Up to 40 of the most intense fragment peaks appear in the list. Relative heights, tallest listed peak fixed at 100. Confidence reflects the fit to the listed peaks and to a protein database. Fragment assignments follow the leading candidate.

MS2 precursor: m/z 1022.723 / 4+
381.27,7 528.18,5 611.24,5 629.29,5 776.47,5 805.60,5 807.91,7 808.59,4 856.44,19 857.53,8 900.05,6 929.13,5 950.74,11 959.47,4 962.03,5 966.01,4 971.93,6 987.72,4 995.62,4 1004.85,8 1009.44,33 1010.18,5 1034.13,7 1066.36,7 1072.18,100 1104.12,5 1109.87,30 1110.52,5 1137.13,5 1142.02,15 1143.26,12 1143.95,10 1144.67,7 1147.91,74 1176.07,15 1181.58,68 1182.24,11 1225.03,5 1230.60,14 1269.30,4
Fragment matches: y16++ at 807.91; y19++ +GID at 950.74; y23++ at 1143.95; y24+++ +K at 805.60; y29+++ at 971.93; y32+++ +NGE at 1072.18; y33+++ +I at 1109.87; y34+++ +N at 1147.91; y35+++ +T at 1181.58; y36+++ +F at 1230.60; b5-H2O at 528.18; b6-H2O at 629.29; b8-H2O at 856.44; y34-NH3+++ or y34-H2O+++ at 1142.02; b8-H2O isotope at 857.53
Peptide call: EPGDFTNINGEQSGQVKPSSDGIDNPVKSDSEPNSAQGGK via the M+1 peak
Probability correct: 50%
Competing matches: EPGDFTNIN(deam)GEQSGQVKPSSDGIDNPVKSDSEPNSAQGGK (confidence 25%)
Precursor neutral mass: 4086.863 Da (M+1 peak)

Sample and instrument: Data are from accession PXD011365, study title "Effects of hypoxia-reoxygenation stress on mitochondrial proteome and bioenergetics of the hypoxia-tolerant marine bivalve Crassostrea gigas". Organism: Magallana gigas. The protein sample was treated with trypsin for digestion. Low-resolution MS/MS; allow 0.5 m/z on fragment masses.